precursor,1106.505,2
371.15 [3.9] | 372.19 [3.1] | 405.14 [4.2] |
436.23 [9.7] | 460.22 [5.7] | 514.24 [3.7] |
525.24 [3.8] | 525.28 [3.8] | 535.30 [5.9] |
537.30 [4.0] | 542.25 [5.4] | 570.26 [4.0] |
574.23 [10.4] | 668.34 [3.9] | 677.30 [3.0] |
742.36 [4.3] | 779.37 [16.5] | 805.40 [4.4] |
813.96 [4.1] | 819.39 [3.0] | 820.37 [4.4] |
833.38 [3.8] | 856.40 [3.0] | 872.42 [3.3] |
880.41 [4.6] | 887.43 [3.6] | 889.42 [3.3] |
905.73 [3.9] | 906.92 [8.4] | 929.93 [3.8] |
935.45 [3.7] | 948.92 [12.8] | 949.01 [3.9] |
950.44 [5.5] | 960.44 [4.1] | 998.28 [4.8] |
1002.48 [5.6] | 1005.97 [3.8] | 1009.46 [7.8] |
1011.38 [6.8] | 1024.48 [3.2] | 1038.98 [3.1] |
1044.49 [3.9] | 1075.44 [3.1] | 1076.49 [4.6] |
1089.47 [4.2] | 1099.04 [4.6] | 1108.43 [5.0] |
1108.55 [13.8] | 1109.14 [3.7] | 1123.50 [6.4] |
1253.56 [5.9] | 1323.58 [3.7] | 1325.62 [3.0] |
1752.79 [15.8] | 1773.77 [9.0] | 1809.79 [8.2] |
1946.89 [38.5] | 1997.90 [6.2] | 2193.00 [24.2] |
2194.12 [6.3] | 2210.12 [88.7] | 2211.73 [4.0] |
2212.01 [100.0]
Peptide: AMLSGPGQFAENETN(+0.98)EVNFR, probability 95%
Modified residues: deamidation on N15
Chemical formula: C94H142N26O34S
Bond coverage: 12 of 19
Source protein: Elongin-C (ELOC, Q15369)
Residues: 44-63
Protein's organism: Homo sapiens
Order not fixed by the main ion series: A1-L3, P6-Q8, N15-E16, N18-R20
Annotated peaks: 436.23 y3, 460.22 b5, 535.30 y4, 742.36 b8, 779.37 y6, 880.41 y7, 889.42 b9, 948.92 y17++, 960.44 b10, 1009.46 y8, 1123.50 y9, 1323.58 y11, 1752.79 y15, 1809.79 y16, 2212.01 precursor

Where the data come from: The sample comes from Homo sapiens. Digestion was done with trypsin. The instrument in this experiment was timsTOF Pro. These are deconvoluted peaks, so an ion of higher charge, the precursor included, can appear at its 1+ m/z.